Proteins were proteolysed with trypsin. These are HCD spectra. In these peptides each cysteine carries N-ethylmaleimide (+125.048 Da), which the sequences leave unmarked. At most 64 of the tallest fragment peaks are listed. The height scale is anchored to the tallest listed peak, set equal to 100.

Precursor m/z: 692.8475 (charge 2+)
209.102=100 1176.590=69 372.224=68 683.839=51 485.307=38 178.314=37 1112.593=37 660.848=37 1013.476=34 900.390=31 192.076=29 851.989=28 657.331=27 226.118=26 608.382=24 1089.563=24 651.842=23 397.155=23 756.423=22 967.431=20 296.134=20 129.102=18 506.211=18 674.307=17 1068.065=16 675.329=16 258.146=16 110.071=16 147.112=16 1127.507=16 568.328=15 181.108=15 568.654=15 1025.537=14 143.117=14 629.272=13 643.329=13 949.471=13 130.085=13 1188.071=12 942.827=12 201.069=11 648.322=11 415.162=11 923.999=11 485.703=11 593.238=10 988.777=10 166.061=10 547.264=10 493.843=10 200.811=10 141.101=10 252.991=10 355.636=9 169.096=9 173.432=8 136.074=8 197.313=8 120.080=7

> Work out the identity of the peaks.
y1 at 147.112 | y3 at 372.224 | y4 at 485.307 | y7 at 756.423 | y10 at 1089.563 | y11 at 1176.590 | y12^2 at 657.331 | b2 at 209.102 | b3 at 296.134 | b6 at 629.272 | b9 at 900.390 | b10 at 1013.476 | y1-18 at 129.102 | y1-17 at 130.085 | y2-17 at 258.146 | y11-64 at 1112.593 | y12-18^2 at 648.322 | b10-64 at 949.471 | a2 at 181.108 | prec-64^2 at 660.848 | prec-18^2 at 683.839 | int(PQ) at 226.118 | H immonium at 110.071

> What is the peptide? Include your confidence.
* AHSSM[Oxidation]VGVDLPQK - 99%

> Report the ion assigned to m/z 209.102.
At m/z 209.102 the ion is b2, which denotes the first 2 residues (AH), charge 1+.

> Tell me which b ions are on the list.
b2, b3, b6, b9 and b10.